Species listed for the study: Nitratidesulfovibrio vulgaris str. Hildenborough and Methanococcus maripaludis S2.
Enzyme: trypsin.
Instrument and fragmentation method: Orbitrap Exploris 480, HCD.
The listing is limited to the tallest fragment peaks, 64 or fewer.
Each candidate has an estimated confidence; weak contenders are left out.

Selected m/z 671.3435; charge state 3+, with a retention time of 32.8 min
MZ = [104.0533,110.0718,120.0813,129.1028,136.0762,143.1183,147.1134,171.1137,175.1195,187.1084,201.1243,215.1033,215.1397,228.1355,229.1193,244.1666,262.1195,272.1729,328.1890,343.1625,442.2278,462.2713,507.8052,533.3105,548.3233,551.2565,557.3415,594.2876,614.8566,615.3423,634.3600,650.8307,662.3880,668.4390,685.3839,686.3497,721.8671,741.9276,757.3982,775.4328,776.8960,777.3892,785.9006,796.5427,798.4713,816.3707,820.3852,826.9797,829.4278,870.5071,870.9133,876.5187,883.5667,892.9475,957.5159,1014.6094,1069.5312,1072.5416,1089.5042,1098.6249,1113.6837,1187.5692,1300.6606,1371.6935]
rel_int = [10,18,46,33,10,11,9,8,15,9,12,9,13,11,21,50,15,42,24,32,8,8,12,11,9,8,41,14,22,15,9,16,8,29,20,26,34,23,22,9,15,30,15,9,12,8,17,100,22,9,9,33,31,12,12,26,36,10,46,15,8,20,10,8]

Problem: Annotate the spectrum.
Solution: y1 +R 175.1195 | y4 +SLS 462.2713 | y5 +A 533.3105 | y7 +SH 757.3982 | y9 +SL 957.5159 | y10 +D 1072.5416 | y11 +D 1187.5692 | y11^2 594.2876 | y12 +L 1300.6606 | y12^2 650.8307 | y13 +A 1371.6935 | y13^2 686.3497 | y14^2 +A 721.8671 | y15^2 +Q 785.9006 | y17^2 +DV 892.9475 | b3 +AGV 228.1355 | b4 +D 343.1625 | b5 +V 442.2278 | y15-H2O^2 776.8960 | y15-NH3^2 777.3892 | imm. H 110.0718

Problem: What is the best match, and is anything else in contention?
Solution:
1. AGVDVQAALDDSLSHASLSR, 99%

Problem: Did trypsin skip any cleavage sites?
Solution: The peptide contains none.

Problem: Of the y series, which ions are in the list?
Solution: y1, y4, y5, y7, y9, y10, y11, y12, y13, y14, y15 and y17.

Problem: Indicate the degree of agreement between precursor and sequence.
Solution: The calculated m/z is 671.3396, so the error is +5.8 ppm.

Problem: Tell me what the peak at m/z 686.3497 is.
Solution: m/z 686.3497 corresponds to y13^2, i.e. the last 13 residues (ALDDSLSHASLSR), charge 2+.